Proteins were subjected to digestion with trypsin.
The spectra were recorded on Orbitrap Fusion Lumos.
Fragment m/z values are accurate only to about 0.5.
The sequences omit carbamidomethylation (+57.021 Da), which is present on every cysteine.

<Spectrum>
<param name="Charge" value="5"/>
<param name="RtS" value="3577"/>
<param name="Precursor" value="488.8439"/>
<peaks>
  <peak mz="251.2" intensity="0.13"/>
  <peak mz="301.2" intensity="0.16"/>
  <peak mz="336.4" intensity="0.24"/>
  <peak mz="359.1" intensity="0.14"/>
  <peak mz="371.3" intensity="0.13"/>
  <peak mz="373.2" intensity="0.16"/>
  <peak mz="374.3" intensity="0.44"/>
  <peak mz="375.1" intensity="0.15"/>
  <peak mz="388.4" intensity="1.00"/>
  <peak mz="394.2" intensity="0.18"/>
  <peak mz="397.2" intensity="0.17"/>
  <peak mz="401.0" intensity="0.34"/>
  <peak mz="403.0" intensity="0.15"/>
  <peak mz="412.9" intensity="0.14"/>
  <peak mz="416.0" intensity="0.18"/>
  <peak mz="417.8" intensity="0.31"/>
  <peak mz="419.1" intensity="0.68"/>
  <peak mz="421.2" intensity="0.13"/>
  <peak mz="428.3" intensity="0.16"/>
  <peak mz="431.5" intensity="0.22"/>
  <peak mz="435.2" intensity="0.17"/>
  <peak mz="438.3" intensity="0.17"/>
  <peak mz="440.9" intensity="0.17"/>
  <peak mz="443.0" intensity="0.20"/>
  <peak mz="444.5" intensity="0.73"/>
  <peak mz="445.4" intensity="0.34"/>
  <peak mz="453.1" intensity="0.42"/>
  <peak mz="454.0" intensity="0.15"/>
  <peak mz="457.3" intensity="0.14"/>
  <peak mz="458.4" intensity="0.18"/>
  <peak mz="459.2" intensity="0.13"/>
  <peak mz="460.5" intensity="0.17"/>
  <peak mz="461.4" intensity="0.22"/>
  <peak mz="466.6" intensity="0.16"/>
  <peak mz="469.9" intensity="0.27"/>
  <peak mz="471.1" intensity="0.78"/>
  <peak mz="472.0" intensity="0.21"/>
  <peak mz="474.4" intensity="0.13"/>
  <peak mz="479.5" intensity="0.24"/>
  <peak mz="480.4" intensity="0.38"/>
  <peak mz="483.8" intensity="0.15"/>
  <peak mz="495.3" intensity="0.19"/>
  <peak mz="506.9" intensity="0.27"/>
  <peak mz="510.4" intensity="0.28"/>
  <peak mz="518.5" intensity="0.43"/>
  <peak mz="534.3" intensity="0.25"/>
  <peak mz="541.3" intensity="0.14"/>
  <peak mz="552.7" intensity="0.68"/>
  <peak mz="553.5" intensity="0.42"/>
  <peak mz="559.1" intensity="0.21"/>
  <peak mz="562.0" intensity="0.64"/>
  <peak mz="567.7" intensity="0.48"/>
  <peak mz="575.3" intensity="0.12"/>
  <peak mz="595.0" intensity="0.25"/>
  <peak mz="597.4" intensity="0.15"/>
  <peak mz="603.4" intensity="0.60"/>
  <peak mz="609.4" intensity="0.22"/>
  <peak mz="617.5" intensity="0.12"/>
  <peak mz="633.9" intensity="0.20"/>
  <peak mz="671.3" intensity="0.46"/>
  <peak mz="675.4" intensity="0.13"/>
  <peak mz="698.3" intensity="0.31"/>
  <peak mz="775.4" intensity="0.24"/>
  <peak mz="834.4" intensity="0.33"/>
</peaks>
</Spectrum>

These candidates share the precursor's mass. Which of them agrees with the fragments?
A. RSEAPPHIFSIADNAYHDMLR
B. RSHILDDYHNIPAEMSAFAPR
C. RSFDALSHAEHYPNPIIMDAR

A, that is, RSEAPPHIFSIADNAYHDMLR.

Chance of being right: 99%
Matched peaks:
373.2 b3
388.4 b7++
417.8 y6++
510.4 y8++
518.5 b9++ or y13+++
534.3 y4
541.3 b5
562.0 b10++
603.4 y10++
671.3 y5
775.4 b7
834.4 y6